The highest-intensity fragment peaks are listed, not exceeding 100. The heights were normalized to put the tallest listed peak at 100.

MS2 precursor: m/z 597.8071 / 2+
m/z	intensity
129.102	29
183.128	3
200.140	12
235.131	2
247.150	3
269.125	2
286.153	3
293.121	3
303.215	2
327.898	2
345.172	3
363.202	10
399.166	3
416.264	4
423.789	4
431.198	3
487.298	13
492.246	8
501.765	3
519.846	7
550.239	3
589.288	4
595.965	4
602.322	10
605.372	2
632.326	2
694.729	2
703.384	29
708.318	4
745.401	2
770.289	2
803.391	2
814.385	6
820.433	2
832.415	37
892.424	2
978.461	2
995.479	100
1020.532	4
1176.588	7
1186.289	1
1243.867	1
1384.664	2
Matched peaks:
416.264: y3+ +IQR
487.298: y4+ +A
602.322: y5+ +D
832.415: y7+ +ET
995.479: y8+ +Y
200.140: b2+ +AK
363.202: b3+ +Y
492.246: b4+ +E
708.318: b6+ +TD
286.153: y2-NH3+
978.461: y8-NH3+
589.288: prec-NH3++
First choice: AKYETDAIQR - very strong, 99%
Formula: C51H83N15O18; Error: -3.7 ppm; Explained intensity: 58%; Bonds covered: 6 of 9

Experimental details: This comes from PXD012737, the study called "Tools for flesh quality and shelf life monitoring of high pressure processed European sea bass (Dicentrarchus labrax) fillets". Organism of origin: Dicentrarchus labrax. The study tests how high pressure processing (600 MPa, 25 °C, 5 min) affects the quality and shelf life of European sea bass fillets stored at 2 °C, compared with unprocessed control fillets. Label-free SWATH-MS proteomics was run on pooled myofibrillar and sarcoplasmic protein extracts from control and processed fillets after short-term and long-term storage. The sample: run type: pooled QC. Proteolysis was carried out with trypsin. The experiment used TripleTOF 5600 as its mass spectrometer.